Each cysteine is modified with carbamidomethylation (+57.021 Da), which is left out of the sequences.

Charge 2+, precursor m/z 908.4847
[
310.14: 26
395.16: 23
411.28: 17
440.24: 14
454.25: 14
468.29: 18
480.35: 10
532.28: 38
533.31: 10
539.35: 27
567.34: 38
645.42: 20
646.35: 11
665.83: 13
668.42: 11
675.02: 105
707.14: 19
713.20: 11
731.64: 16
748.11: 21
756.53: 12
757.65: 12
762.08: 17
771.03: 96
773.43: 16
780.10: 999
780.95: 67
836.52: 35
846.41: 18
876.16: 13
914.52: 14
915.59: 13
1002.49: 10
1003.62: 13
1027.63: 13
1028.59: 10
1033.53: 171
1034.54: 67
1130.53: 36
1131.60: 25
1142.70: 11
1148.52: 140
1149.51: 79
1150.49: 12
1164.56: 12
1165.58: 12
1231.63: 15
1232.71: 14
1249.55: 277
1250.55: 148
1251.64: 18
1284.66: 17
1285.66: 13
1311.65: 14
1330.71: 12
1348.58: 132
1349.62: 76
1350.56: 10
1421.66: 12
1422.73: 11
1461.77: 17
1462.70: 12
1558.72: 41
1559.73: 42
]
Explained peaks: y3 = 395.16 | y4 = 532.28 | y8 = 1033.53 | y9 = 1148.52 | y10 = 1249.55 | y11 = 1348.58 | y11++ = 675.02 | y13 = 1558.72 | y13++ = 780.10 | y14++ = 836.52 | b6 = 567.34 | y9-H2O = 1130.53 | y13-H2O++ = 771.03 | a6 = 539.35 | y4 M+1 = 533.31 | y8 M+1 = 1034.54 | y9 M+1 = 1149.51 | y10 M+1 = 1250.55 | y11 M+1 = 1349.62 | y13 M+1 = 1559.73
Best match: SGIPIVTS[+27.9949]PYQIHFTK
Probability: 0.90
Mass error: -1.0 ppm
Intensity explained: 79%
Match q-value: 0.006
From protein: Complement C3 (C3, P01024)
Residues: 344-359
Species: Homo sapiens
Observed mass: 1814.955 Da

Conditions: The origin of the sample is Homo sapiens. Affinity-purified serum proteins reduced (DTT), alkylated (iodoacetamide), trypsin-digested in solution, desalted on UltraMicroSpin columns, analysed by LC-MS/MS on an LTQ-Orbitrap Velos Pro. The sample was digested using trypsin. MS2 spectra: CID, acquired on LTQ Orbitrap Velos. Expect fragment mass errors of up to 0.5 m/z.